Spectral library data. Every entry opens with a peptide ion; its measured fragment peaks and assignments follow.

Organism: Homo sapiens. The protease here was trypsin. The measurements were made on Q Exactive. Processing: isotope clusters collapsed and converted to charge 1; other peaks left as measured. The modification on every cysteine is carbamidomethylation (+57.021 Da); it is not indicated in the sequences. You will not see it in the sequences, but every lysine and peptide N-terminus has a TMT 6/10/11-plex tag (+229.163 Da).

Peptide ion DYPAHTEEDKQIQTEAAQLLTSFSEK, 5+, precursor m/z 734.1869
#1 110.071 | 23 = imm. H
#2 120.081 | 62 = imm. F
#3 136.076 | 21 = imm. Y
#4 169.133 | 17
#5 175.119 | 7
#6 197.128 | 13
#7 207.113 | 10
#8 213.087 | 15
#9 217.082 | 6
#10 230.170 | 65 = cleaved tag
#11 294.181 | 15
#12 315.259 | 8
#13 343.254 | 10
#14 344.212 | 12
#15 345.196 | 20 = b1
#16 376.275 | 56 = y1
#17 400.275 | 9
#18 409.218 | 7
#19 414.291 | 13
#20 419.736 | 7
#21 457.732 | 7 = b6²⁺
#22 473.328 | 54
#23 479.281 | 13
#24 497.328 | 7
#25 505.318 | 40 = y2
#26 508.254 | 12 = b2
#27 519.349 | 7
#28 547.344 | 19
#29 561.326 | 19
#30 584.361 | 7
#31 592.349 | 37 = y3
#32 604.364 | 25
#33 605.314 | 9 = b3
#34 620.362 | 25
#35 666.315 | 11
#36 676.349 | 48 = b4
#37 689.382 | 24
#38 707.391 | 11
#39 721.393 | 41
#40 732.425 | 7
#41 739.416 | 8 = y4
#42 749.050 | 6
#43 754.429 | 9
#44 766.384 | 7
#45 813.407 | 14 = b5
#46 816.443 | 100
#47 818.428 | 40
#48 826.451 | 9 = y5
#49 834.475 | 17
#50 835.449 | 29
#51 862.440 | 69
#52 886.943 | 9 = b11²⁺
#53 965.498 | 12
#54 996.531 | 12
#55 1013.545 | 37
#56 1048.532 | 10
#57 1127.651 | 17
#58 1644.827 | 19 = b10
#59 1744.887 | 13 = a11
#60 1754.877 | 17 = b11-H2O
#61 1772.883 | 45 = b11
#62 1885.971 | 22 = b12
#63 2014.026 | 20 = b13
#64 2225.099 | 7
Estimated probability: 99%

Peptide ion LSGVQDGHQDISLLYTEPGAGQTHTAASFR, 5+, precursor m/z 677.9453
#1 110.071 | 17 = imm. H
#2 120.081 | 6 = imm. F
#3 136.075 | 33 = imm. Y
#4 155.081 | 6 = internal-PG
#5 175.119 | 10 = y1
#6 226.118 | 3 = internal-PGA
#7 230.081 | 3
#8 230.170 | 13 = cleaved tag
#9 235.119 | 2
#10 239.113 | 4 = internal-TH
#11 247.107 | 6
#12 273.212 | 2
#13 284.139 | 3
#14 376.275 | 14
#15 409.218 | 4 = y3
#16 411.199 | 2 = internal-THTA
#17 434.551 | 2
#18 438.171 | 2 = internal-QDGH
#19 445.730 | 2 = y8²⁺
#20 450.245 | 4
#21 480.257 | 6 = y4
#22 487.307 | 3 = b3
#23 494.235 | 2 = internal-HQDI
#24 498.275 | 2
#25 536.309 | 2
#26 544.292 | 6
#27 551.292 | 13 = y5
#28 558.380 | 3 = a4
#29 564.781 | 2 = y11-H2O²⁺
#30 573.786 | 4 = y11²⁺
#31 586.375 | 8 = b4
#32 631.397 | 3
#33 652.340 | 24 = y6
#34 673.334 | 16
#35 759.041 | 2
#36 770.381 | 2
#37 789.401 | 29 = y7
#38 790.919 | 3
#39 829.462 | 10 = b6
#40 840.397 | 3
#41 846.958 | 3 = b14²⁺
#42 879.452 | 5
#43 886.476 | 10 = b7
#44 890.445 | 22 = y8
#45 901.507 | 2
#46 1023.539 | 16 = b8
#47 1026.478 | 5
#48 1040.570 | 5
#49 1075.526 | 12 = y10
#50 1123.527 | 25
#51 1151.599 | 22 = b9
#52 1203.584 | 23 = y12
#53 1266.624 | 82 = b10
#54 1282.626 | 7 = y13-H2O
#55 1289.770 | 16
#56 1300.635 | 77 = y13
#57 1353.763 | 31
#58 1379.709 | 38 = b11
#59 1430.719 | 3
#60 1448.728 | 100 = b12-H2O
#61 1466.739 | 46 = b12
#62 1561.812 | 42 = b13-H2O
#63 1622.724 | 2
#64 3202.302 | 2
Estimated probability: 99%

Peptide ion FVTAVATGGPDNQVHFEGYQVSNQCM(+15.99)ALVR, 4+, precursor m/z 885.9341
#1 110.071 | 8 = imm. H
#2 136.076 | 7 = imm. Y
#3 175.119 | 20 = y1
#4 230.170 | 29 = cleaved tag
#5 274.187 | 10 = y2
#6 285.134 | 3
#7 287.192 | 5
#8 315.693 | 3
#9 374.233 | 6
#10 376.275 | 13
#11 377.239 | 12 = b1
#12 418.241 | 9
#13 433.297 | 3
#14 458.308 | 7 = y4
#15 476.306 | 15 = b2
#16 504.335 | 7
#17 534.253 | 5
#18 541.346 | 5 = y5-CH4SO
#19 559.344 | 8 = b3-H2O
#20 577.354 | 35 = b3
#21 605.341 | 4 = y5
#22 606.266 | 3
#23 620.398 | 4 = a4
#24 630.381 | 8 = b4-H2O
#25 648.391 | 95 = b4
#26 653.327 | 4
#27 681.322 | 17
#28 701.374 | 17 = y6-CH4SO
#29 719.463 | 6 = a5
#30 731.378 | 4
#31 747.460 | 71 = b5
#32 762.322 | 3
#33 764.450 | 76
#34 765.374 | 7 = y6
#35 794.406 | 29
#36 818.496 | 35 = b6
#37 829.431 | 15 = y7-CH4SO
#38 862.449 | 12 = b15²⁺
#39 880.786 | 6
#40 893.431 | 3 = y7
#41 919.543 | 11 = b7
#42 943.476 | 14 = y8-CH4SO
#43 946.498 | 5
#44 976.531 | 17
#45 1006.483 | 57
#46 1029.011 | 6 = b18²⁺
#47 1030.509 | 49 = y9-CH4SO
#48 1033.589 | 7 = b9
#49 1081.469 | 3
#50 1094.506 | 16 = y9
#51 1121.069 | 9
#52 1129.583 | 9 = y10-CH4SO
#53 1487.771 | 6 = b13
#54 1586.833 | 6 = b14
#55 1612.799 | 8
#56 1671.005 | 8
#57 1769.923 | 83
#58 1771.044 | 11
#59 2000.010 | 7 = b17
#60 2192.104 | 3 = a19
#61 2220.094 | 6 = b19
#62 2347.159 | 6
#63 2502.237 | 7
#64 2657.344 | 100
Estimated probability: 99%